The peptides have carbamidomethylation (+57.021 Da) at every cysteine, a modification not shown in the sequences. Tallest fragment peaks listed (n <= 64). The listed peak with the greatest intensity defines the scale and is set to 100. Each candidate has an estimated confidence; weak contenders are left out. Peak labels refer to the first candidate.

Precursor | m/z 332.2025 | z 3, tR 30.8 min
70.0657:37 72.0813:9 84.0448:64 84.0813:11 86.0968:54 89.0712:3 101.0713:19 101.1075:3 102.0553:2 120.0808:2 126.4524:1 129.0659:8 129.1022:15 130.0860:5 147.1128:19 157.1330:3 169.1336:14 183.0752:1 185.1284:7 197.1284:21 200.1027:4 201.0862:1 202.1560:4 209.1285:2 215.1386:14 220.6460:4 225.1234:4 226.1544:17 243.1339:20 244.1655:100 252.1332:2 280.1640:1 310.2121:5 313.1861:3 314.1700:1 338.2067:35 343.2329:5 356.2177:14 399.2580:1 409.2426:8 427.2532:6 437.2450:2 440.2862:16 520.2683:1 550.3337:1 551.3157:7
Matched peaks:
mz,ion
244.1655,y2
84.0448,E-H2O immonium
86.0968,L/I immonium
70.0657,P immonium
338.2067,b3-H2O
197.1284,internal-PV
243.1339,b2
101.0713,Q immonium
147.1128,y1
226.1544,y2-H2O
440.2862,y4
129.1022,y1-H2O
356.2177,b3
169.1336,internal-PV-CO
215.1386,a2
84.0813,K-NH3 immonium
72.0813,V immonium
409.2426,b4-H2O
551.3157,y5-NH3
185.1284,internal-LA
427.2532,b4
343.2329,y3
130.0860,y1-NH3
220.6460,y4++
225.1234,b2-H2O
200.1027,internal-AQ
101.1075,K immonium
157.1330,internal-LA-CO
313.1861,internal-LAQ
102.0553,a1
399.2580,a4
Rank 1: EILAQPVPK [confident, 99%]
Mods: none
Chemical formula: C46H79N11O13
Theoretical neutral mass: 993.5859 Da
Share of listed intensity explained: 94%
Bond coverage: 7 of 8
Protein's organism: Sordaria macrospora
Order taken from the database: E1-I2

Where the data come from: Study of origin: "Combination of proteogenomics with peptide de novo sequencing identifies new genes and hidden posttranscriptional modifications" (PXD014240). The specimen is from Sordaria macrospora. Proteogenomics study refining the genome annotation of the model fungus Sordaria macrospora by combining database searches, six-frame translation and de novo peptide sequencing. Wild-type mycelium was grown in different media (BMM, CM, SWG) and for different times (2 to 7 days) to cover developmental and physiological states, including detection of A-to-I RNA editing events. Sample conditions: strain: R19027 (wild type); genotype: wild type; genome: PRJNA391581; material: mycelium; time: 7 days; medium: BMM liquid medium; method: trypsin digestion, pH 8. Proteolysis: trypsin.